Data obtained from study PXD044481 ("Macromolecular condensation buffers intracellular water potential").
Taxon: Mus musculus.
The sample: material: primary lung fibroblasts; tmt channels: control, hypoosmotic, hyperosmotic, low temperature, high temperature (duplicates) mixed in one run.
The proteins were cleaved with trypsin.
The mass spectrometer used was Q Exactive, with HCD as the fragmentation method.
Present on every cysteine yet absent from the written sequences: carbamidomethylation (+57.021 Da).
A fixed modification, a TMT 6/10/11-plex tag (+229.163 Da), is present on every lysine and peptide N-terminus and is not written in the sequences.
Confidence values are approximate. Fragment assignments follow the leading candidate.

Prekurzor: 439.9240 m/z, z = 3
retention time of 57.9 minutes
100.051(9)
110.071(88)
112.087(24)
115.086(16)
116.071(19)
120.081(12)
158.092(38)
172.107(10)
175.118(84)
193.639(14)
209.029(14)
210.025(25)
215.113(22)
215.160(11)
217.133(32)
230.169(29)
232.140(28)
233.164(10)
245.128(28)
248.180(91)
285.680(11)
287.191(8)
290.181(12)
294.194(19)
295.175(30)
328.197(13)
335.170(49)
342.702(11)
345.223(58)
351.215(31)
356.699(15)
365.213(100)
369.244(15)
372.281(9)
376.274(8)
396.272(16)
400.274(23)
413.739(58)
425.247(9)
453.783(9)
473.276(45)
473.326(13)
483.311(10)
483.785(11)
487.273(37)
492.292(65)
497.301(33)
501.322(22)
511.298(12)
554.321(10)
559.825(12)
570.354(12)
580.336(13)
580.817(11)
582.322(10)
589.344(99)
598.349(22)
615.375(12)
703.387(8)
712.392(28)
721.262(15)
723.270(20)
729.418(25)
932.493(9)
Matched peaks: y1+ +R (175.118), y2+ +G (232.140), y3+ +I (345.223), y4+ +F (492.292), y5+ +P (589.344), y5++ (295.175), y6+ +N (703.387), y9+ +AGT (932.493), b1++ +R (193.639), b4+ +AGT (615.375), b5+ +N (729.418), b5++ (365.213), b6++ +P (413.739), b7++ +F (487.273), y1-NH3+ (158.092), y2-NH3+ (215.113), y3-NH3+ (328.197), b3-NH3+ (497.301), b4-NH3+ (598.349), b5-NH3+ (712.392), b5-NH3++ (356.699), int PF-CO (217.133), int PF (245.128), imm(R-NH3) (112.087), imm(F) (120.081), cleaved tag (230.169)
Peptide call: RAGTNPFIGR - secure, 99%
Mods: only the fixed ones
Chemical formula: C55[13C]4H97N18[15N]O15
Precursor mass error: -1.1 ppm
Matched intensity: 56%
Bond coverage: 7 of 9
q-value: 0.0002
Protein match: SPARC-related modular calcium-binding protein 1 (Smoc1, Q8BLY1)
Location: 452-461
Order not fixed by the main ion series: A2-T4